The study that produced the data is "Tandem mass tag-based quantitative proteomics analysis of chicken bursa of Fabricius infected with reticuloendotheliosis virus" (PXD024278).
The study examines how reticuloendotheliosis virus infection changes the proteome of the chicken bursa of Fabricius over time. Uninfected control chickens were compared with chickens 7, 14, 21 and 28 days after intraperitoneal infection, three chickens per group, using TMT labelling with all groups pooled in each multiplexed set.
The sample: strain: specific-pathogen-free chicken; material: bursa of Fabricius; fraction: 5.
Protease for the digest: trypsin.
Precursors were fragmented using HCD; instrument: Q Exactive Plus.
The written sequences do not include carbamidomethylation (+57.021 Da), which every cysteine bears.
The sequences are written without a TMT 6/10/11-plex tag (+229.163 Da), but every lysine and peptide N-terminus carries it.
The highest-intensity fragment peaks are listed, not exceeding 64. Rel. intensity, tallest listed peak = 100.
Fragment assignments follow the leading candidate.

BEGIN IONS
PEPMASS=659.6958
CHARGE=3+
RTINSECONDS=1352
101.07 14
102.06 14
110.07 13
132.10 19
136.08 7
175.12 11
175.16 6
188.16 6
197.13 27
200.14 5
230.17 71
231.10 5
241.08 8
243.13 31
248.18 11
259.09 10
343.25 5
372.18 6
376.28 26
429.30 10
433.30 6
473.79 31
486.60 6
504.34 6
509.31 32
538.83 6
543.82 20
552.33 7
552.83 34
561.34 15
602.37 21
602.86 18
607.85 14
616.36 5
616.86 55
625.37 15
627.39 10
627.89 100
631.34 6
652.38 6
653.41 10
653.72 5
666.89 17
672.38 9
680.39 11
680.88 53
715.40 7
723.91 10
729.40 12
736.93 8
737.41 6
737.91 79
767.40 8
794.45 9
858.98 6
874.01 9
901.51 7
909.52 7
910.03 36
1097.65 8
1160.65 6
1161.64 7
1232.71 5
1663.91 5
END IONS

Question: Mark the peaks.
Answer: 101.07 = Imm-Q, 102.06 = Imm-E, 132.10 = y1+, 230.17 = intact tag, 243.13 = y2-H2O+, 372.18 = y3-H2O+, 473.79 = b4++, 509.31 = b5++, 543.82 = b6-H2O++, 552.83 = b6++, 607.85 = b7-H2O++, 616.86 = b7++, 680.88 = b8++, 729.40 = b9-NH3++, 737.91 = b9++, 794.45 = b10++, 858.98 = b11++, 1232.71 = b7+

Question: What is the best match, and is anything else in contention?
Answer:
- MKVEASQQNIEEI	secure, 99%

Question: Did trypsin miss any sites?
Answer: missed=1; after K2.